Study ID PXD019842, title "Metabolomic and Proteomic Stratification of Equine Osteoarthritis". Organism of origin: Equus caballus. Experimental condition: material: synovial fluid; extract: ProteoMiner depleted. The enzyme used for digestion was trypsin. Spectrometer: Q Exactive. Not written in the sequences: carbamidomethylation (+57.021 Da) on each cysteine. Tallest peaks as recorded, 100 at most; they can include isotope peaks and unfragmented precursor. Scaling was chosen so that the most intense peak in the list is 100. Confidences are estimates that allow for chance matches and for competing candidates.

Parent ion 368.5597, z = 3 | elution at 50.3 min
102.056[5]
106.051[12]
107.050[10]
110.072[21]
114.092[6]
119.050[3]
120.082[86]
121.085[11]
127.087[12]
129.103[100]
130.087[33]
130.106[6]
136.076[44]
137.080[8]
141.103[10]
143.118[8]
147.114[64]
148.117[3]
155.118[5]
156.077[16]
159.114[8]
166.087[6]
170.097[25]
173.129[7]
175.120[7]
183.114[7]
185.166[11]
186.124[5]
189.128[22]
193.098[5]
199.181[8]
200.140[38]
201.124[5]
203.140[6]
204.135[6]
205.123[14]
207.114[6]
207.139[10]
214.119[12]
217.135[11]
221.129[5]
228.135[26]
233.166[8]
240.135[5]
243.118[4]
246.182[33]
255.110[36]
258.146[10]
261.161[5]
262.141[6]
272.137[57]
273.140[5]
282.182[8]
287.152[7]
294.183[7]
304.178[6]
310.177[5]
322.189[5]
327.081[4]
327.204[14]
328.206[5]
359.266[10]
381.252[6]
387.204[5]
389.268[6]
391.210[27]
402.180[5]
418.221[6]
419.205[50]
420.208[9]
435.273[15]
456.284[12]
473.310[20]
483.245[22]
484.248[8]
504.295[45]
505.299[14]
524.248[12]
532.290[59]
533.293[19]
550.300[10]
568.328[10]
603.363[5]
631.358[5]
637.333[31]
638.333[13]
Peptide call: DRFLVNLVK
Certainty: 0.99
Alternative assignments: none
PTMs: none; Formula: C51H86N14O13; Monoisotopic mass: 1102.6499 Da; Precursor mass error: +6.7 ppm; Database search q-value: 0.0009; From protein: Afamin (AFM, F7B3I5); Protein's organism: Equus caballus; Neutral mass: 1102.657 Da; Order not fixed by the main ion series: D1-R2
Assignments: 120.08 (immonium F) | 121.09 (immonium F isotope) | 129.10 (y1-H2O) | 130.09 (y1-NH3) | 130.11 (y1-H2O isotope) | 147.11 (y1) | 148.12 (y1 isotope) | 246.18 (y2) | 255.11 (b2-NH3) | 272.14 (b2) | 273.14 (b2 isotope) | 327.20 (int LVN) | 328.21 (int LVN isotope) | 359.27 (y3) | 391.21 (a3) | 402.18 (b3-NH3) | 419.21 (b3) | 420.21 (b3 isotope) | 456.28 (y4-NH3) | 473.31 (y4) | 504.30 (a4) | 505.30 (a4 isotope) | 532.29 (b4) | 533.29 (b4 isotope) | 603.36 (a5) | 631.36 (b5)